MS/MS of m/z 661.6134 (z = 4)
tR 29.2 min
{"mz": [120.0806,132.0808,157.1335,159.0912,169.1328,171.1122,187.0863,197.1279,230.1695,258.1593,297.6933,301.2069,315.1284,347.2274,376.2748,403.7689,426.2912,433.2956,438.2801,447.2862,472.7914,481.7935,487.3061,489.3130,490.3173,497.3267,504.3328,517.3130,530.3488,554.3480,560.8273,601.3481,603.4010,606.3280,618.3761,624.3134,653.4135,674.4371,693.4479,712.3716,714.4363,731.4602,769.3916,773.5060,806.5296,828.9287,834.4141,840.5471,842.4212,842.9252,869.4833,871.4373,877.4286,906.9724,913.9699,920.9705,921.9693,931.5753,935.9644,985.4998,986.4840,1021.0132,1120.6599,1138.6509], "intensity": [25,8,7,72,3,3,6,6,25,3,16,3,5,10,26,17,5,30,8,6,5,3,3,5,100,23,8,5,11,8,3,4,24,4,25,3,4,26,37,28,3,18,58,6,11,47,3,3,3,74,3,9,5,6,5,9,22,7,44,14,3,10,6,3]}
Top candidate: (+229.16)-PVQVSEGREPDNFWVALGGK(+229.16)
Assignment confidence: near certain, 99%
Modified residues: a TMT 6/10/11-plex tag on the N-terminus and a TMT 6/10/11-plex tag on K20
Chemical formula: C114[13C]8H189N29[15N]2O34
Calculated monoisotopic mass: 2642.4222 Da
Share of listed intensity explained: 60%
Cleavages seen: 14 of 19
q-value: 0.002
From protein: Gelsolin (GSN, O93510)
Protein positions: 625-644
Organism: Gallus gallus
Measured neutral mass: 2642.424 Da
Fragment matches: 120.0806 imm F; 159.0912 imm W; 171.1122 int VA; 230.1695 cleaved tag; 376.2748 y1; 426.2912 b2; 433.2956 y2; 490.3173 y3; 554.3480 b3; 603.4010 y4; 606.3280 b9^2+; 653.4135 b4; 674.4371 y5; 712.3716 b11^2+; 769.3916 b12^2+; 773.5060 y6; 834.4141 b13-17^2+; 842.9252 b13^2+; 869.4833 b6; 935.9644 b14^2+; 985.4998 b15^2+; 1021.0132 b16^2+

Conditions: Organism: Gallus gallus. Digestion of the proteins employed trypsin. MS instrument: Q Exactive Plus | fragmentation: HCD.